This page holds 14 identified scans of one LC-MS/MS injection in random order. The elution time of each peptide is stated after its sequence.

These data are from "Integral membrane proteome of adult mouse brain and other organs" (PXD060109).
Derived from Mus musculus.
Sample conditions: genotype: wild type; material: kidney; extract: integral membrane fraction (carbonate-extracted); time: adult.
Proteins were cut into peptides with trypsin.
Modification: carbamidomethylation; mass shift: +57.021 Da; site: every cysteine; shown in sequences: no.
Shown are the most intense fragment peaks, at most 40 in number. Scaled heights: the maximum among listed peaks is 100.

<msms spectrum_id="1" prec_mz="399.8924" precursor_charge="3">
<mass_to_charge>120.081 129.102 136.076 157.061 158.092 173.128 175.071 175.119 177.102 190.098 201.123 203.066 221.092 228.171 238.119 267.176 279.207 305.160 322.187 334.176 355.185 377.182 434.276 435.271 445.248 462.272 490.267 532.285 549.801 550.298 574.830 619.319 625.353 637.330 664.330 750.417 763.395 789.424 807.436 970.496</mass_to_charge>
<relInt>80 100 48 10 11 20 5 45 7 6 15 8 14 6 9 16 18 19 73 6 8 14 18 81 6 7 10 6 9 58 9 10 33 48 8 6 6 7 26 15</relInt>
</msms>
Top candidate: VKYGLSDLFR [firm]
What each peak is:
120.081 imm. F
136.076 imm. Y
158.092 y1-NH3+
173.128 int(LS-CO)
175.071 int(SD-CO)
175.119 y1+
201.123 int(LS)
203.066 int(SD)
221.092 int(YG)
228.171 b2+
305.160 y2-NH3+
322.187 y2+
334.176 int(YGL)
435.271 y3+
462.272 int(KYGL)
532.285 y4-H2O+
549.801 y9++
550.298 y4+
619.319 y5-H2O+
637.330 y5+
750.417 y6+
763.395 b7+
789.424 y7-H2O+
807.436 y7+
970.496 y8+
Retention time: 99.5 min

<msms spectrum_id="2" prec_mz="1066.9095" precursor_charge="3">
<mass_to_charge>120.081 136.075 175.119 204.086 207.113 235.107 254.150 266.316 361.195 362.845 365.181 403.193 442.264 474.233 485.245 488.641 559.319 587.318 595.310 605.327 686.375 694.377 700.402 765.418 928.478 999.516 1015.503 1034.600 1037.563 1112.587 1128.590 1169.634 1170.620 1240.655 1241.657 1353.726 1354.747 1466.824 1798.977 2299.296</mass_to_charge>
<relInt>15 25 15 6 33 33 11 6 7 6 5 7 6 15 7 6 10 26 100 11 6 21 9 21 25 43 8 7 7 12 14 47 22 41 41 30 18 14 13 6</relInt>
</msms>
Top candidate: AYVGTLIGYVYSLGQFLLAGIAYAVPHWR [firm]
What each peak is:
120.081 imm. F
136.075 imm. Y
175.119 y1+
207.113 a2+
235.107 b2+
361.195 y2+
474.233 b5-H2O+
587.318 b6-H2O+
595.310 y4+
605.327 b6+
694.377 y5+
700.402 b7-H2O+
765.418 y6+
928.478 y7+
999.516 y8+
1037.563 b10+
1112.587 y9+
1240.655 y11+
1241.657 y11+ isotope
1353.726 y12+
1466.824 y13+
1798.977 y16+
Retention time: 155.7 min

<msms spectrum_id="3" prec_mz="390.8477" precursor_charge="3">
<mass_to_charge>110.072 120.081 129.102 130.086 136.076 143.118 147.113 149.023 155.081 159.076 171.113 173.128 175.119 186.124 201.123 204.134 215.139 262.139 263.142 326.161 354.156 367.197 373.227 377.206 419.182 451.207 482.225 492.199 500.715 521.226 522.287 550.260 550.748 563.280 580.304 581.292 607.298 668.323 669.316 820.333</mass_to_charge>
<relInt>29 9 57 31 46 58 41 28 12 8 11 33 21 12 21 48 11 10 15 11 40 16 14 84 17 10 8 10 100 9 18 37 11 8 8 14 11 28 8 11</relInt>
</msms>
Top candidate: AVYCRCWR [firm]
What each peak is:
136.076 imm. Y
143.118 a2+
171.113 b2+
175.119 y1+
419.182 y5++
492.199 y6-NH3++
500.715 y6++
521.226 y3+
820.333 y5-NH3+
Retention time: 46.8 min

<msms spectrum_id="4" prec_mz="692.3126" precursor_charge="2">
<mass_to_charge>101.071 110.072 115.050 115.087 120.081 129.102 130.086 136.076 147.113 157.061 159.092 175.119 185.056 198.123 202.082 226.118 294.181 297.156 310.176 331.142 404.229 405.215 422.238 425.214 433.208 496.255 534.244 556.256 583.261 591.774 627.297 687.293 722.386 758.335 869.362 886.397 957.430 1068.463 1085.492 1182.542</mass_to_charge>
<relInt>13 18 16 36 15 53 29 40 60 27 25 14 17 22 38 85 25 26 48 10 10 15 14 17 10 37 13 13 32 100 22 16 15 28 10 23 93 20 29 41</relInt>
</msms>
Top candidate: SNPQAQMMWYK [firm]
What each peak is:
101.071 imm. Q
129.102 y1-H2O+
130.086 y1-NH3+
136.076 imm. Y
147.113 y1+
159.092 imm. W
185.056 b2-NH3+
198.123 int(PQ-CO)
202.082 b2+
226.118 int(PQ)
297.156 int(PQA)
310.176 y2+
331.142 int(AQM)
425.214 int(PQAQ)
496.255 y3+
556.256 int(PQAQM)
583.261 y9-NH3++
591.774 y9++
627.297 y4+
687.293 int(PQAQMM)
758.335 y5+
869.362 y6-NH3+
886.397 y6+
957.430 y7+
1068.463 y8-NH3+
1085.492 y8+
1182.542 y9+
Retention time: 81.1 min

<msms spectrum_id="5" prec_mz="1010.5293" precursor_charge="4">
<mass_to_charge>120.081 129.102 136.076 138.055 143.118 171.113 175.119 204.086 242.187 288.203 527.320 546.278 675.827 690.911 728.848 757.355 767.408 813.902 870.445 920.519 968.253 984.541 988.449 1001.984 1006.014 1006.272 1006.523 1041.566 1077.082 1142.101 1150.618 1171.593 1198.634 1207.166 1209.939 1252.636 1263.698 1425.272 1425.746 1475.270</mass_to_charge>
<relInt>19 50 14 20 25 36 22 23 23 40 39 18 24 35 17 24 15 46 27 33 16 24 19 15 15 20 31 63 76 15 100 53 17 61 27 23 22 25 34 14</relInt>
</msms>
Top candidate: AVLKDPNDHTVCYLLFANQSEKDILLRPELEELR [firm]
What each peak is:
120.081 imm. F
136.076 imm. Y
143.118 a2+
171.113 b2+
175.119 y1+
242.187 int(LK)
288.203 y2+
527.320 b5+
546.278 y4+
675.827 b12++
690.911 y11++
757.355 b13++
767.408 y19+++
813.902 b14++
870.445 b15++
920.519 y15++
984.541 y16++
1006.014 precursor-H2O++++
1006.272 precursor-NH3++++
1006.523 precursor-NH3++++ isotope
1041.566 y8+
1077.082 y18++
1142.101 y19-NH3++
1150.618 y19++
1171.593 y29+++
1198.634 y20-NH3++
1207.166 y20++
1209.939 y30+++
1252.636 y31+++
1263.698 y21++
Retention time: 130.3 min

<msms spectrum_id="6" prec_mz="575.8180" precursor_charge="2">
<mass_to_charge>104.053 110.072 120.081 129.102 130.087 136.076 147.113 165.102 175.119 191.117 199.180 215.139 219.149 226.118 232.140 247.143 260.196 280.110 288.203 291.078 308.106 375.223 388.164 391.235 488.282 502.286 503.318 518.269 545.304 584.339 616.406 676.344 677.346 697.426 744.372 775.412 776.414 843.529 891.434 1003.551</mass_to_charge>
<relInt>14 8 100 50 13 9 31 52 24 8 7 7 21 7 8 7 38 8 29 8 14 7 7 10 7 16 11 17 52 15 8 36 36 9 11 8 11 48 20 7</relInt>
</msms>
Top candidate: FCGGLIKDIK [firm]
What each peak is:
120.081 imm. F
129.102 y1-H2O+
130.087 y1-NH3+
147.113 y1+
260.196 y2+
280.110 a2+
308.106 b2+
375.223 y3+
388.164 int(CGGL)
502.286 y9++
503.318 y4+
616.406 y5+
776.414 b7+
843.529 y8+
891.434 b8+
1003.551 y9+
Retention time: 71.0 min

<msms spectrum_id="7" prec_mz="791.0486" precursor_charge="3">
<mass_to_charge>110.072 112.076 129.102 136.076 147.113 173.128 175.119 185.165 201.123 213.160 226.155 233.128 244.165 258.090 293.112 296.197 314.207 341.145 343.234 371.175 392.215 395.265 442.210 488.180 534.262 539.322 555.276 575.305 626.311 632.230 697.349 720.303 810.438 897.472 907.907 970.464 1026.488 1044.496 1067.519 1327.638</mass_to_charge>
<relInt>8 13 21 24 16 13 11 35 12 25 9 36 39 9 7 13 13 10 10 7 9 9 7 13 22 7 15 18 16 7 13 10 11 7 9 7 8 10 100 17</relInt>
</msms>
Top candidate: IVTVGSPAGDM(ox)PYPCLAAYGTSK [firm]
What each peak is:
129.102 y1-H2O+
136.076 imm. Y
147.113 y1+
173.128 int(VT-CO)
185.165 a2+
201.123 int(VT)
213.160 b2+
258.090 int(PC)
296.197 b3-H2O+
314.207 b3+
341.145 int(PAGD)
371.175 int(PCL)
392.215 y4+
395.265 b4-H2O+
442.210 int(PCLA)
488.180 int(PAGDM(ox))
534.262 y10++
539.322 b6-H2O+
555.276 y5+
626.311 y6+
697.349 y7+
810.438 y8+
897.472 b10+
907.907 y17++
970.464 y9+
1026.488 b11-H2O+
1044.496 b11+
1067.519 y10+
1327.638 y12+
Retention time: 99.4 min

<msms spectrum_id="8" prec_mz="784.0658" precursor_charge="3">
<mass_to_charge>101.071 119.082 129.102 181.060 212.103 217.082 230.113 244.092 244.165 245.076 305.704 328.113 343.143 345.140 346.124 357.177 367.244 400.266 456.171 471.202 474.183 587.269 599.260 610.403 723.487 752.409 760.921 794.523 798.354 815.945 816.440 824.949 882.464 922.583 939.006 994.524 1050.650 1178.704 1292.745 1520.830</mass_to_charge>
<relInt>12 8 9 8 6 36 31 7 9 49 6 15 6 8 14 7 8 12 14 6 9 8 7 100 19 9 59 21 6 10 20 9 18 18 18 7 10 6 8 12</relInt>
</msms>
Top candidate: DETQLDQPMNQQQALPIRPK [firm]
What each peak is:
101.071 imm. Q
129.102 y1-H2O+
212.103 int(TQ-H2O)
217.082 a2+
230.113 int(TQ)
244.092 int(DQ)
244.165 y2+
245.076 b2+
305.704 y5++
328.113 b3-H2O+
343.143 int(PMN)
346.124 b3+
357.177 int(QLD)
367.244 int(PIR)
400.266 y3+
456.171 b4-H2O+
471.202 int(QPMN)
474.183 b4+
587.269 b5+
599.260 int(PMNQQ)
610.403 y5+
723.487 y6+
752.409 y13-NH3++
760.921 y13++
794.523 y7+
816.440 y14-NH3++
824.949 y14++
882.464 y15++
922.583 y8+
939.006 y16++
994.524 y17-NH3++
1050.650 y9+
1178.704 y10+
1292.745 y11+
1520.830 y13+
Retention time: 82.6 min

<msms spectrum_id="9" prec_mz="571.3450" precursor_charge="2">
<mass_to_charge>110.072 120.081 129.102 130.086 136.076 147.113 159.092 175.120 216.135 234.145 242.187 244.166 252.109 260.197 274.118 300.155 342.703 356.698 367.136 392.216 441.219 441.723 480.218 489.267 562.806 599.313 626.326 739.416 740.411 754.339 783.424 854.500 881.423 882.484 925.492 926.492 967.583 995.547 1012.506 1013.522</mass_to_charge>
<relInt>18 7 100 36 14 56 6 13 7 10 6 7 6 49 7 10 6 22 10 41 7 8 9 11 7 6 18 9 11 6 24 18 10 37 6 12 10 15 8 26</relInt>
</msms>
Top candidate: RYHAALAVIK [firm]
What each peak is:
110.072 imm. H
129.102 y1-H2O+
130.086 y1-NH3+
136.076 imm. Y
147.113 y1+
242.187 y2-H2O+
260.197 y2+
300.155 b5++
356.698 b6++
392.216 b7++
783.424 b7+
Retention time: 46.7 min

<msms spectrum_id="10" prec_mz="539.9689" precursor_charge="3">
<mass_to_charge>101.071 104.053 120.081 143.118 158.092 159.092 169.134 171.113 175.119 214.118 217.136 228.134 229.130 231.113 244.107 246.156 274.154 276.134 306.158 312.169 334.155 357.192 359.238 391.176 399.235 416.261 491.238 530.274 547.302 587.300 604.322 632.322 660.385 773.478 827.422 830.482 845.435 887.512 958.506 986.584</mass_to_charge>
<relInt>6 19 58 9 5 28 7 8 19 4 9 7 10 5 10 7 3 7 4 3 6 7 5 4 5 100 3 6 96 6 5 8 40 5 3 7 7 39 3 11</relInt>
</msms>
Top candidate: GAFWGLVGGLLMGLAR [firm]
What each peak is:
101.071 a2+
104.053 imm. M
120.081 imm. F
143.118 int(GL-CO)
158.092 y1-NH3+
159.092 imm. W
171.113 int(GL)
175.119 y1+
214.118 int(VGG)
228.134 int(GGL)
229.130 y2-NH3+
244.107 int(WG)
246.156 y2+
274.154 y5++
276.134 b3+
306.158 int(FW-CO)
334.155 int(FW)
357.192 int(WGL)
359.238 y3+
391.176 int(FWG)
399.235 y4-NH3+
416.261 y4+
530.274 y5-NH3+
547.302 y5+
604.322 a6+
632.322 b6+
660.385 y6+
773.478 y7+
827.422 b9-H2O+
830.482 y8+
845.435 b9+
887.512 y9+
958.506 b10+
986.584 y10+
Retention time: 148.1 min

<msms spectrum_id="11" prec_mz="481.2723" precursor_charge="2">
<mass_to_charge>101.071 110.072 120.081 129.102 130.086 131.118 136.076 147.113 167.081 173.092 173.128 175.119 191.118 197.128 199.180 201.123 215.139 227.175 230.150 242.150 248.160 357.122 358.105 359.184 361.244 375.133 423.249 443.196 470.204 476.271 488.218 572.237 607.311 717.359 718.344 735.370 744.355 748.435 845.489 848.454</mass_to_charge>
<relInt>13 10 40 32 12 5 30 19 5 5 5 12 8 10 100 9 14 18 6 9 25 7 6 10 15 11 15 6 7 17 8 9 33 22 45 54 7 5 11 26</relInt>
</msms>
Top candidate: LLQMDLTK [firm]
What each peak is:
101.071 imm. Q
129.102 y1-H2O+
130.086 y1-NH3+
147.113 y1+
197.128 int(LT-H2O)
199.180 a2+
215.139 int(LT)
227.175 b2+
230.150 y2-H2O+
242.150 int(LQ)
248.160 y2+
359.184 y6-H2O++
361.244 y3+
375.133 int(QMD)
476.271 y4+
488.218 int(LQMD)
607.311 y5+
717.359 y6-H2O+
718.344 y6-NH3+
735.370 y6+
848.454 y7+
Retention time: 79.4 min

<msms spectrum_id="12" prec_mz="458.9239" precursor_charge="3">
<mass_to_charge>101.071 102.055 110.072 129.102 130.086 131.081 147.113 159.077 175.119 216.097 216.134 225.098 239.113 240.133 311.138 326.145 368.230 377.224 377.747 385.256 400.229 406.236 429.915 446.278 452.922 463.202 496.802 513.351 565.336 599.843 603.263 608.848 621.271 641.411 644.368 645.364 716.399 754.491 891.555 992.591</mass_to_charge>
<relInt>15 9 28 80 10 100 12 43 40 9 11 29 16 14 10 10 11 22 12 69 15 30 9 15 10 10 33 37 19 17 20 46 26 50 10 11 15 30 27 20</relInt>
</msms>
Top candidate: SASHTHIQKPLR [firm]
What each peak is:
101.071 imm. Q
110.072 imm. H
131.081 a2+
159.077 b2+
175.119 y1+
225.098 int(SH)
239.113 int(HT)
311.138 b6++
326.145 int(SHT)
368.230 y3-NH3+
377.224 y9+++
377.747 y6++
385.256 y3+
406.236 y10+++
429.915 y11+++
446.278 y7++
452.922 precursor-H2O+++
463.202 int(SHTH)
496.802 y8++
513.351 y4+
565.336 y9++
599.843 y10-H2O++
603.263 b6-H2O+
608.848 y10++
621.271 b6+
641.411 y5+
644.368 y11++
754.491 y6+
891.555 y7+
992.591 y8+
Retention time: 20.5 min

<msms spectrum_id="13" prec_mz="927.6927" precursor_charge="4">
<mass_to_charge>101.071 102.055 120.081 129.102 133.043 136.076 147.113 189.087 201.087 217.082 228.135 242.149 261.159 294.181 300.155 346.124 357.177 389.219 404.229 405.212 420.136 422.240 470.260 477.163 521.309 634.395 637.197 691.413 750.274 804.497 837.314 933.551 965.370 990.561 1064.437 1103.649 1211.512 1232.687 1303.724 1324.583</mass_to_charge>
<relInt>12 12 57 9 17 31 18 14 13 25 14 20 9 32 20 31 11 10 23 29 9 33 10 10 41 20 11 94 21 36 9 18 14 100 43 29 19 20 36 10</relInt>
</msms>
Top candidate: SEEMCLSQVFLQVEAAYCCVAELGELGLVQFK [firm]
What each peak is:
101.071 imm. Q
102.055 imm. E
120.081 imm. F
129.102 y1-H2O+
133.043 imm. C(cam)
136.076 imm. Y
147.113 y1+
189.087 a2+
201.087 int(EA)
217.082 b2+
228.135 int(QV)
242.149 int(LQ)
261.159 y4++
294.181 y2+
300.155 int(VEA)
346.124 b3+
357.177 int(QVE)
389.219 int(FLQ)
404.229 y3-H2O+
405.212 y3-NH3+
420.136 int(CCV)
422.240 y3+
470.260 int(LQVE)
477.163 b4+
521.309 y4+
634.395 y5+
637.197 b5+
691.413 y6+
750.274 b6+
804.497 y7+
837.314 b7+
965.370 b8+
990.561 y9+
1064.437 b9+
1103.649 y10+
1211.512 b10+
1232.687 y11+
1303.724 y12+
1324.583 b11+
Retention time: 152.1 min

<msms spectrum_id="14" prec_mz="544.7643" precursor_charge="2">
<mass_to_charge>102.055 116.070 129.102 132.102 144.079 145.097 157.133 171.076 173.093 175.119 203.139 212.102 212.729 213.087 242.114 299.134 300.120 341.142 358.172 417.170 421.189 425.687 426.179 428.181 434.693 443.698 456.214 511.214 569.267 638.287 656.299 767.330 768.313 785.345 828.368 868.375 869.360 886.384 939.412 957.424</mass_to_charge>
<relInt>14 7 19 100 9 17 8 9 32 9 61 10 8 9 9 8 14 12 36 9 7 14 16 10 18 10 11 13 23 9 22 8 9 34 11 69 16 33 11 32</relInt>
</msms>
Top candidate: KNDPNSETAL [firm]
What each peak is:
102.055 imm. E
132.102 y1+
145.097 int(TA-CO)
173.093 int(TA)
203.139 y2+
212.102 int(PN)
213.087 int(DP)
299.134 int(PNS)
341.142 b3-NH3+
358.172 b3+
428.181 int(PNSE)
434.693 b8-H2O++
443.698 b8++
569.267 b5+
638.287 b6-H2O+
656.299 b6+
767.330 b7-H2O+
768.313 b7-NH3+
785.345 b7+
828.368 y8-H2O+
868.375 b8-H2O+
869.360 b8-NH3+
886.384 b8+
939.412 b9-H2O+
957.424 b9+
Retention time: 35.2 min